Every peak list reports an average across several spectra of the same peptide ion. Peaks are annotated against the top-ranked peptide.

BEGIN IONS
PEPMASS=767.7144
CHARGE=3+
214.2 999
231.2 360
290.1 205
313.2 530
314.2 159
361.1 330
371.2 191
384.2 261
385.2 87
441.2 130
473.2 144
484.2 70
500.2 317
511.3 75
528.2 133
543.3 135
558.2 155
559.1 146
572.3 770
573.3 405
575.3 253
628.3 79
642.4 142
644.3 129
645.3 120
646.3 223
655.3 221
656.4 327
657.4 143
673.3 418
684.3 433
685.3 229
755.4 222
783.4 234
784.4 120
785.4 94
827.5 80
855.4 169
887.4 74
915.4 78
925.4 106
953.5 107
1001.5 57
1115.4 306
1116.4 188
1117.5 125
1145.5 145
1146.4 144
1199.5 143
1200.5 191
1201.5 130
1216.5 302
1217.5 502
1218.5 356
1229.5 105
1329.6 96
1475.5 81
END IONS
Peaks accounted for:
y2 +VL 231.2
b2 +VN 214.2
b3 +V 313.2
b4 +A 384.2
b5 +G 441.2
b6 +M 572.3
b7 +T 673.3
b10(2+) +PDN 500.2
b12 +M(ox)A 1217.5
b7-H2O 655.3
b7-NH3 656.4
b12-H2O 1199.5
b12-NH3 1200.5
b4+i 385.2
b7-NH3+i 657.4
b12-NH3+i 1201.5
b12+i 1218.5
Peptide matches:
* VNVAGMTPDNM(ox)APLC(cam)EAIVAVL: strong
Mods: oxidation on M11 and carbamidomethylation on C15
Monoisotopic mass: 2300.1215 Da
Matched intensity: 47%
Protein match: Aspartate aminotransferase (aspC, P00509)
Protein positions: 375-396

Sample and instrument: Sampled organism(s): Escherichia coli. The spectra were recorded with HCD fragmentation. MS2 resolution: low (0.5 m/z tolerance).